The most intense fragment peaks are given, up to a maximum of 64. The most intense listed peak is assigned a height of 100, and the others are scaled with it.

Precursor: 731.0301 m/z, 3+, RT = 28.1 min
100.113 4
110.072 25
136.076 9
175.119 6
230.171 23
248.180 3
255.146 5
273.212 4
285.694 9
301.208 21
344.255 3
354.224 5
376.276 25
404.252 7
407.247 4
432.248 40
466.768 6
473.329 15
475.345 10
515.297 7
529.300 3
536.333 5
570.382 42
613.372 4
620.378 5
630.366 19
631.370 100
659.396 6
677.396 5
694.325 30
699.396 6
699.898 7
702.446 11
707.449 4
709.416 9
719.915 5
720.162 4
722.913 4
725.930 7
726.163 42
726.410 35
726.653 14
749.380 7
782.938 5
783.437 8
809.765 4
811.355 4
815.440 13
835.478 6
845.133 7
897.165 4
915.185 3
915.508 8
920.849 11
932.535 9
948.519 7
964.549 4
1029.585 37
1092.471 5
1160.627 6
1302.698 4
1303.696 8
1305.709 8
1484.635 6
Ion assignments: 376.276: y1+; 473.329: y2+; 570.382: y3+; 285.694: y3++; 354.224: y4++; 749.380: y11++; 694.325: b4+; 1092.471: b8+; 1484.635: b11+; 811.355: b12++; 110.072: immonium H; 136.076: immonium Y; 230.171: whole tag
Call: [+229.1629]-SDFDPGQ[+0.9840]DTYQHPPK[+229.1629] [0.70]; other [0.30]

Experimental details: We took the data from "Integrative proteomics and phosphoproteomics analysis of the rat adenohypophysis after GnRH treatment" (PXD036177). Species: Rattus norvegicus. Recorded for this sample: material: adenohypophysis; multiplexed conditions: negative control and GnRH (gonadorelin) treated. The peptides result from digestion with trypsin. MS/MS on Q Exactive HF, fragmentation by HCD.